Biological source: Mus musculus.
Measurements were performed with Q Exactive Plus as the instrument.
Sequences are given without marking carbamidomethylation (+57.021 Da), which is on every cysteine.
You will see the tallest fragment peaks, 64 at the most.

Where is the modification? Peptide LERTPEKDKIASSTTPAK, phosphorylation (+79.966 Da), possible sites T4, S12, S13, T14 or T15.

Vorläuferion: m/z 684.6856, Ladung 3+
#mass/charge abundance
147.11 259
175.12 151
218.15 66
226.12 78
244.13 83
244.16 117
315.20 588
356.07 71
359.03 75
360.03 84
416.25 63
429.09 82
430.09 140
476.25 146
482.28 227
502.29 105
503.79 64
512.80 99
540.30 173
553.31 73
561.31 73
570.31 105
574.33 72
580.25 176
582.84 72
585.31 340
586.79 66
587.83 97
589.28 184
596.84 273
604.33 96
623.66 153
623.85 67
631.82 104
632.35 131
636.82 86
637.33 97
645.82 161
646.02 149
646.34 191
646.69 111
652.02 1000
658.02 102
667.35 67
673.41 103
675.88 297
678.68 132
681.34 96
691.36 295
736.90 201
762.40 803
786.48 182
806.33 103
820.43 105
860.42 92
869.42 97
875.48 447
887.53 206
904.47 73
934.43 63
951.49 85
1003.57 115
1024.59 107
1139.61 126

site: T4 | peptide: LERT(+79.97)PEKDKIASSTTPAK. Agreement with y(7) at 691.36, y(8) at 762.40 and y(9) at 875.48 is found for T4 but not for S12. ion(s): y(7) at 691.36, y(8) at 762.40 and y(9) at 875.48 | fits: T4 | does not fit: S13. Modification at T4 explains y(7) at 691.36, y(8) at 762.40 and y(9) at 875.48; modification at T14 does not.

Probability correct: 99%
Interpreted peaks:
parent-H3PO4 3+: 652.02
y(8): 762.40
y(3): 315.20
y(9): 875.48
b(12)-H3PO4 2+: 675.88
y(7): 691.36
b(10)-H3PO4 2+: 596.84
y(1): 147.11
y(14) 2+: 736.90
b(10) 2+ iso1: 646.34
b(9) 2+: 589.28
b(4): 580.25
b(9)-H3PO4 2+: 540.30
b(10) 2+: 645.82
b(8)-H3PO4 2+: 476.25
parent-H2O 3+: 678.68
b(11)-H3PO4 2+: 632.35
y(10): 1003.57
y(10) 2+: 502.29
b(15)-H3PO4 2+: 820.43
b(6): 806.33
b(10)-H2O 2+ iso1: 637.33
b(15) 2+: 869.42
b(11) 2+: 681.34
y(6): 604.33
b(15)-H2O 2+: 860.42
b(10)-H2O 2+: 636.82
b(8)-H3PO4: 951.49
int(KD): 244.13
b(17)-H3PO4 2+: 904.47
y(12) 2+: 623.85
y(2): 218.15
y(4): 416.25
b(7): 934.43